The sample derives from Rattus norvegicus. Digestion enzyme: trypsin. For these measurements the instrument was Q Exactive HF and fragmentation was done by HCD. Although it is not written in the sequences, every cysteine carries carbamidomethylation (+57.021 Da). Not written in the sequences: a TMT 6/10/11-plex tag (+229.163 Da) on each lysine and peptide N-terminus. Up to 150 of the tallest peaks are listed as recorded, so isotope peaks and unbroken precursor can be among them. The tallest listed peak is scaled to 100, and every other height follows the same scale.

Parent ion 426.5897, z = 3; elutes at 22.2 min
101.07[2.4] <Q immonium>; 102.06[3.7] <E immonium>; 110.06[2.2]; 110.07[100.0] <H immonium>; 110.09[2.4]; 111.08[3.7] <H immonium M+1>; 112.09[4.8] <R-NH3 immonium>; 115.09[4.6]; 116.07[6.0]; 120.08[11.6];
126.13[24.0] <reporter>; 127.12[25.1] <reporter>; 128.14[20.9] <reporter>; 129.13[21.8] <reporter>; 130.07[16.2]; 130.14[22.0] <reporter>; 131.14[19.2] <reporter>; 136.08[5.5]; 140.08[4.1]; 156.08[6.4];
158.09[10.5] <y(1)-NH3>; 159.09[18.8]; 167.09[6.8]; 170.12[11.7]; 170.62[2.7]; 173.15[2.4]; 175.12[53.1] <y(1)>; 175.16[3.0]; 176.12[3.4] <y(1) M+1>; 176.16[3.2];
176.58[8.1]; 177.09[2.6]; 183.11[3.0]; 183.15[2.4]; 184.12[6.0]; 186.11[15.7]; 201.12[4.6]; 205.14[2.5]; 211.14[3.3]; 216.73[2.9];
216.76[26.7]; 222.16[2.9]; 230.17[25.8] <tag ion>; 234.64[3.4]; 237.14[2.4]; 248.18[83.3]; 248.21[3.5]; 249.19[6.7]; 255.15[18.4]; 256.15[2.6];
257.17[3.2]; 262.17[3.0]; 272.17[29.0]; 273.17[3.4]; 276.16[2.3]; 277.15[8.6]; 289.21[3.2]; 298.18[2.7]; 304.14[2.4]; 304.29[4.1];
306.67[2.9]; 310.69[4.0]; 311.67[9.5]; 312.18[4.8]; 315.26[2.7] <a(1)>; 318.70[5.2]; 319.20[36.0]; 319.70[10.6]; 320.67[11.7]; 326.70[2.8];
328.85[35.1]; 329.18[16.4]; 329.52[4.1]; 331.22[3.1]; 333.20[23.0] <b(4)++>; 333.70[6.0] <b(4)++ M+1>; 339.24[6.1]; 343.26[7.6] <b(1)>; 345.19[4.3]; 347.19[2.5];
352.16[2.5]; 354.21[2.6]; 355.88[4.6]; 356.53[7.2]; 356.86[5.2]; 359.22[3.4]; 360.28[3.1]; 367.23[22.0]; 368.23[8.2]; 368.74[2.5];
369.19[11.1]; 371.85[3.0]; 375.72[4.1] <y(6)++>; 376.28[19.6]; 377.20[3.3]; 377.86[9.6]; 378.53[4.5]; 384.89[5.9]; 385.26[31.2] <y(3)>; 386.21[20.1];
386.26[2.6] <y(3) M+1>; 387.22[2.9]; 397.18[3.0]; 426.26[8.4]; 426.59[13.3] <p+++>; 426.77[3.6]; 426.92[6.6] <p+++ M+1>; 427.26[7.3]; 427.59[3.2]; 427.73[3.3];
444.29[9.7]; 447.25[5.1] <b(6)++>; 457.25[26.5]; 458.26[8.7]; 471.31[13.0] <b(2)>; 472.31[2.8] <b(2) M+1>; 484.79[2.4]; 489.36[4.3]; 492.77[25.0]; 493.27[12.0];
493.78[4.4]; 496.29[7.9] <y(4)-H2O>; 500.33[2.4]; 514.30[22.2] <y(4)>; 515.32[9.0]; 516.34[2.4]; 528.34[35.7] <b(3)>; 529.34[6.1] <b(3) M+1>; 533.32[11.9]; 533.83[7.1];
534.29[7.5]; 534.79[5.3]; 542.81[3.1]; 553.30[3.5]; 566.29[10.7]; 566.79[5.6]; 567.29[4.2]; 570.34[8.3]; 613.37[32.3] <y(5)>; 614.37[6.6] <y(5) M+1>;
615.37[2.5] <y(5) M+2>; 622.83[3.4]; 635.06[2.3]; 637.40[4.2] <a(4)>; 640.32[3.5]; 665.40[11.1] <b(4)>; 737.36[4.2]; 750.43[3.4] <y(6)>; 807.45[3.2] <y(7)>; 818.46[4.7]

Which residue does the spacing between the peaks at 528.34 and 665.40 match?
Observed difference: 137.06. Matching residue: histidine (H). Residue mass: 137.06.

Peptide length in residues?
Its length is 9 residues.

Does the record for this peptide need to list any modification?
None to report.

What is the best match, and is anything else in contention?
LQGHVEPLR
Chance of being right: 0.85
Also possible: LQGHVELPR (confidence 0.15)